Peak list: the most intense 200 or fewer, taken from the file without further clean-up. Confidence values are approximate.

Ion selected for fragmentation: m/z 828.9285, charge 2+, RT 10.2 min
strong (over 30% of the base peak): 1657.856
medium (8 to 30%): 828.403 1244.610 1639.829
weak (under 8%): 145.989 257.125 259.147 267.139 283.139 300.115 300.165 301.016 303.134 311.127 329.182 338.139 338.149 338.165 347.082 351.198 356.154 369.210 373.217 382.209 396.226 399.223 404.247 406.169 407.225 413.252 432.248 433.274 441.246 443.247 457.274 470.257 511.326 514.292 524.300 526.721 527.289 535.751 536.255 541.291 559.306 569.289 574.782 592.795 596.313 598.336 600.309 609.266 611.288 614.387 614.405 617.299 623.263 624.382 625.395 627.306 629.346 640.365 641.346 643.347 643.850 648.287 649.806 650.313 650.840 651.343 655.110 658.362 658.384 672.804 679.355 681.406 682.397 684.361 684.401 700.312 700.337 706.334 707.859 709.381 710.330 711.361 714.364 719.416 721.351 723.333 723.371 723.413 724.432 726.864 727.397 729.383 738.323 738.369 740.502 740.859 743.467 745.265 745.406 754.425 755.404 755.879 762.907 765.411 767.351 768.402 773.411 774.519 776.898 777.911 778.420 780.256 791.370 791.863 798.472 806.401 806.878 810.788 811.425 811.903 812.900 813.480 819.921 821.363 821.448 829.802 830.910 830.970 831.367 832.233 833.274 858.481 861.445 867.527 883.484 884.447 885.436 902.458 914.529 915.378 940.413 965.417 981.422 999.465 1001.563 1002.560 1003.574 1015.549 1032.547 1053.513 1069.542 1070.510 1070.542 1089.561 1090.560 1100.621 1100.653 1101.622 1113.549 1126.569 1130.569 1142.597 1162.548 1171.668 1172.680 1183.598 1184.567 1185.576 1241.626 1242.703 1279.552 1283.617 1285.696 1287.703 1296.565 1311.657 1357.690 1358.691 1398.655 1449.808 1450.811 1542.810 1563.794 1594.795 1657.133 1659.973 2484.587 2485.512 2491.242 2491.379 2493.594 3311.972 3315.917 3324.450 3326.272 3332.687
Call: [+57.0215]-NKLNDLEDALQQAK (tentative, 50%); else NK[+57.0215]LNDLEDALQQAK (tentative, 40%)
The site of the modification is ambiguous.
Source protein: Keratin, type II cytoskeletal 1 (KRT1, P04264); Residues: 442-455
Matched peaks under the best match: 283.14: b2-NH3, 300.17: b2, 329.18: y3-NH3, 396.23: b3-NH3, 413.25: b3, 527.29: b4, 535.75: b9^2+, 536.26: b9^2+ 13C, 658.38: y6, 679.36: y12^2+, 711.36: b12-H2O^2+, 738.37: b6-NH3, 755.40: b6, 755.88: b13^2+, 773.41: y7, 819.92: precursor-H2O^2+, 884.45: b7, 885.44: y8-NH3, 902.46: y8, 999.47: b8, 1015.55: y9, 1070.51: b9, 1113.55: y10-NH3, 1130.57: y10, 1183.60: b10, 1244.61: y11, 1311.66: b11, 1357.69: y12, 1358.69: y12 13C

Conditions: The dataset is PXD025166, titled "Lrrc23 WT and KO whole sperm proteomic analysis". organism=Mus musculus. Sample conditions: material: sperm; genotype: wild type; extract: urea lysate, trypsin digest. Protease for the digest: trypsin. Analysis was carried out on timsTOF Pro.